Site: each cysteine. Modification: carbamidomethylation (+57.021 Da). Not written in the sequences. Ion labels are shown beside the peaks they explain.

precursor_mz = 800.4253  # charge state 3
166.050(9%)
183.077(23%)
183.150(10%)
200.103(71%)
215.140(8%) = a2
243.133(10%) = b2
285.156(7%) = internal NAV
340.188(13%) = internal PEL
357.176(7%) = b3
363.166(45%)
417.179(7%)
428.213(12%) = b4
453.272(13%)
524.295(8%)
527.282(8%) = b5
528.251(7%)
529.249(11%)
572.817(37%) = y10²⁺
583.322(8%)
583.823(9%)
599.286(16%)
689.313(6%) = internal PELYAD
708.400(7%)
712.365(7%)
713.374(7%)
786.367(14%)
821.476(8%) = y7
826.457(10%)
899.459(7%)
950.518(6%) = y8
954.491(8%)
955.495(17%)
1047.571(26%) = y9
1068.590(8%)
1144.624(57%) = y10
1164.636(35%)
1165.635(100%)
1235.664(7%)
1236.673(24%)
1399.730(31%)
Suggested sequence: IENAVLSALENTPPELYADIVK
Confidence in the match: 0.90
PTMs: none; Chemical formula: C108H175N25O36; Precursor error: -3.8 ppm; Explained intensity: 28%; Cleavages seen: 8 of 21; Species: Segatella baroniae; Neutral mass: 2398.254 Da
Likely co-fragmented peptide: AQYAPIELIASYMK [z=2] - 200.10: b2 | 363.17: b3 | 528.25: y4 | 599.29: y5 | 712.37: y6 | 954.49: y8 | 1164.64: y10 | 1235.66: y11

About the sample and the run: The sample was prepared from Segatella baroniae B14. Sample conditions: strain: B14; material: cells; medium: M2-B. Enzyme: trypsin. The spectra come from Q Exactive HF, and fragmentation was by HCD.